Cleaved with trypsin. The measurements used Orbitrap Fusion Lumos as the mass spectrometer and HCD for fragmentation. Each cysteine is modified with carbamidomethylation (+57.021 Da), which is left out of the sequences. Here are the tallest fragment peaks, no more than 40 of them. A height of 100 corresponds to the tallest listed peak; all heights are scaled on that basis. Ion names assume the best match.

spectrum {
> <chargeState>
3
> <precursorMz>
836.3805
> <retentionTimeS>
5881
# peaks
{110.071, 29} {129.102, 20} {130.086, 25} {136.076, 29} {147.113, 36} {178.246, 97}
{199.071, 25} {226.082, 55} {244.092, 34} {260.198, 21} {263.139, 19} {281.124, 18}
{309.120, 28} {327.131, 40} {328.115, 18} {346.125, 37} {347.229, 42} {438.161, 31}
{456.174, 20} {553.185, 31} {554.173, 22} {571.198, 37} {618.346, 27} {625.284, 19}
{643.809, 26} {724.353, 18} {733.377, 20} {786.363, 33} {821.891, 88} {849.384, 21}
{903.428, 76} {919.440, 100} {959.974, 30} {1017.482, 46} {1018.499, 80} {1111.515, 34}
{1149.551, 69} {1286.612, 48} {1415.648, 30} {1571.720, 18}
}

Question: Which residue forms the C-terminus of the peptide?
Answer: That is lysine (K).

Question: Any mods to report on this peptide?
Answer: No reportable modification.

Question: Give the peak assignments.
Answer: 147.113 y1+, 260.198 y2+, 347.229 y3+, 618.346 y6+, 733.377 y7+, 919.440 y9+, 1018.499 y10+, 1149.551 y11+, 1286.612 y12+, 643.809 y12++, 1415.648 y13+, 1571.720 y15+, 786.363 y15++, 821.891 y16++, 903.428 y17++, 959.974 y18++, 1017.482 y19++, 244.092 b2+, 129.102 y1-H2O+, 130.086 y1-NH3+, 226.082 b2-H2O+, 327.131 b3-H2O+, 328.115 b3-NH3+, 456.174 b4-H2O+, 571.198 b5-H2O+, 346.125 internal TED, 110.071 Imm-H, 136.076 Imm-Y

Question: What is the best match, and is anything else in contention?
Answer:
1. ENTEDLYAGVEHMVGEDAAESIK (confidence 99%)

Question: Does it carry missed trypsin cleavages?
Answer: Zero.

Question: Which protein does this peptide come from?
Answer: Isocitrate dehydrogenase (NADP) (Moth_0993, Q2RJT1), residues 119 to 141 (not unique: other genes encoding it, 1).